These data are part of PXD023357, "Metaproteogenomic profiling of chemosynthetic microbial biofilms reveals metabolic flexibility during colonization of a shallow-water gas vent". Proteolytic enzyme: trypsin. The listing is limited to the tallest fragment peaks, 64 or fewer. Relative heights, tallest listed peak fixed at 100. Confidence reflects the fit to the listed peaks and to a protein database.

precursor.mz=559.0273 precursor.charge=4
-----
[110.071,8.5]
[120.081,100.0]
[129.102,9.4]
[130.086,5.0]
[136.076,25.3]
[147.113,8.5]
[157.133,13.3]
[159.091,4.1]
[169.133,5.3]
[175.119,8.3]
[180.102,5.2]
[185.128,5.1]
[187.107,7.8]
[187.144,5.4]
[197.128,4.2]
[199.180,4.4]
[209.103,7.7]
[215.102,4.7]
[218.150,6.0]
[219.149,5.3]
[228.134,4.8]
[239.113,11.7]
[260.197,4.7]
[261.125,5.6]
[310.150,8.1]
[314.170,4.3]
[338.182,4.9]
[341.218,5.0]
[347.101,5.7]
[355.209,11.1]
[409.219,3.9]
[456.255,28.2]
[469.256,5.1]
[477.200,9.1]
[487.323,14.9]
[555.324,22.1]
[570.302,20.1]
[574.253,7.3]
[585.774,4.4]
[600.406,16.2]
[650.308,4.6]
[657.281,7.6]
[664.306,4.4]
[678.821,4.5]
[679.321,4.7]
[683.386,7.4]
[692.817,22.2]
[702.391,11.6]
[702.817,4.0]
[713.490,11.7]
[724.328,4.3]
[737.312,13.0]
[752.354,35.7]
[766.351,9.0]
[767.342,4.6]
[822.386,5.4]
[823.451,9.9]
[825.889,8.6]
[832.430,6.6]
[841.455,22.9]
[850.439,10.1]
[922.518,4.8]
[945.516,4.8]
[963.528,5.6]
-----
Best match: VDVYIPVSVSTEGFFVTHAK, carrying a calcium ion in place of two protons (+37.947 Da) at an undetermined site
Match confidence: 0.90
Measured neutral mass: 2232.080 Da
Peak annotations:
-----
[110.071,8.5] "immonium H"
[120.081,100.0] "immonium F"
[129.102,9.4] "y1-H2O"
[130.086,5.0] "y1-NH3"
[136.076,25.3] "immonium Y"
[147.113,8.5] "y1"
[157.133,13.3] "unassigned"
[159.091,4.1] "unassigned"
[169.133,5.3] "unassigned"
[175.119,8.3] "unassigned"
[180.102,5.2] "unassigned"
[185.128,5.1] "unassigned"
[187.107,7.8] "a2"
[187.144,5.4] "unassigned"
[197.128,4.2] "unassigned"
[199.180,4.4] "unassigned"
[209.103,7.7] "unassigned"
[215.102,4.7] "b2"
[218.150,6.0] "y2"
[219.149,5.3] "unassigned"
[228.134,4.8] "unassigned"
[239.113,11.7] "unassigned"
[260.197,4.7] "unassigned"
[261.125,5.6] "unassigned"
[310.150,8.1] "internal-THA"
[314.170,4.3] "b3"
[338.182,4.9] "y3-NH3"
[341.218,5.0] "unassigned"
[347.101,5.7] "unassigned"
[355.209,11.1] "y3"
[409.219,3.9] "internal-VTHA"
[456.255,28.2] "y4"
[469.256,5.1] "unassigned"
[477.200,9.1] "unassigned"
[487.323,14.9] "unassigned"
[555.324,22.1] "y5"
[570.302,20.1] "unassigned"
[574.253,7.3] "unassigned"
[585.774,4.4] "unassigned"
[600.406,16.2] "unassigned"
[650.308,4.6] "unassigned"
[657.281,7.6] "unassigned"
[664.306,4.4] "unassigned"
[678.821,4.5] "unassigned"
[679.321,4.7] "unassigned"
[683.386,7.4] "unassigned"
[692.817,22.2] "unassigned"
[702.391,11.6] "y6"
[702.817,4.0] "unassigned"
[713.490,11.7] "unassigned"
[724.328,4.3] "y13 2+"
[737.312,13.0] "unassigned"
[752.354,35.7] "unassigned"
[766.351,9.0] "unassigned"
[767.342,4.6] "unassigned"
[822.386,5.4] "y15 2+"
[823.451,9.9] "unassigned"
[825.889,8.6] "unassigned"
[832.430,6.6] "y7-NH3"
[841.455,22.9] "unassigned"
[850.439,10.1] "unassigned"
[922.518,4.8] "unassigned"
[945.516,4.8] "unassigned"
[963.528,5.6] "unassigned"
-----